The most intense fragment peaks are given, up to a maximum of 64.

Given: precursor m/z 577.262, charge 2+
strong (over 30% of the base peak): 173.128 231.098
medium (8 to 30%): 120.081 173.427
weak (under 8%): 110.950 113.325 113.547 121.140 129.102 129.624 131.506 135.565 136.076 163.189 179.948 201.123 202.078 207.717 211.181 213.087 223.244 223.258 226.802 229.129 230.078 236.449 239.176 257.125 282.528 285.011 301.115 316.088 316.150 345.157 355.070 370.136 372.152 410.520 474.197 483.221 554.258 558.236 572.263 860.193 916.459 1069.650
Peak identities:
ion	m/z
y2	231.098
b2	201.123
b3	316.150
b7	572.263
y2-H2O	213.087
b6-H2O	483.221
b7-H2O	554.258
a2	173.128
DGG internal	230.078
GGAA internal	257.125
DGGA internal	301.115
Imm-F	120.081
Best match: SIDGGAAFGFPD
ID confidence: likely, 65%
Lower-ranked matches: another sequence or form [unlikely, 35%]

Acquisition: For digestion, trypsin was used. The fragmentation method was HCD, and the measurements were made on Orbitrap Fusion.